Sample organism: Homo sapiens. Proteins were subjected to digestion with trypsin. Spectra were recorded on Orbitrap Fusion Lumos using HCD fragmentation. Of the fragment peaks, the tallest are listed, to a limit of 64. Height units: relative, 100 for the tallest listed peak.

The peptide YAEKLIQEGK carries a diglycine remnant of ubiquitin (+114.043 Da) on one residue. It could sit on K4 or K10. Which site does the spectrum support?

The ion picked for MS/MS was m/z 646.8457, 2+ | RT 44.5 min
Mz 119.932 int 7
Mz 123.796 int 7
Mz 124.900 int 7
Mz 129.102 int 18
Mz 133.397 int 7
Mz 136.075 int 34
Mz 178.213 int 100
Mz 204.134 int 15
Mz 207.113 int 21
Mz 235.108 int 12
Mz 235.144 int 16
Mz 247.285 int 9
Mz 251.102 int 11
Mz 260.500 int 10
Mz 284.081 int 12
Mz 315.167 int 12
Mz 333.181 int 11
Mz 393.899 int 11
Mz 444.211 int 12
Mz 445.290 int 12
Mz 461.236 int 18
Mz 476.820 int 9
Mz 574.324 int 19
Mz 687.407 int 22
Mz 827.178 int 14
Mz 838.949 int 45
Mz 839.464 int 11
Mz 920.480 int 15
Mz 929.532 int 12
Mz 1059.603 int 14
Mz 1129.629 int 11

The modification sits at K4, so the peptide is YAEK(+114.04)LIQEGK. Placement on K4 fits y4 at 461.236, y5 at 574.324 and y6 at 687.407; placement on K10 does not.

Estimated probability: 0.99
Labelled peaks:
136.075,imm(Y)
687.407,y6
207.113,a2
574.324,y5
461.236,y4
129.102,y1-H2O
204.134,y2
315.167,y3-H2O
929.532,y7
444.211,y4-NH3
235.108,b2
1129.629,y9
333.181,y3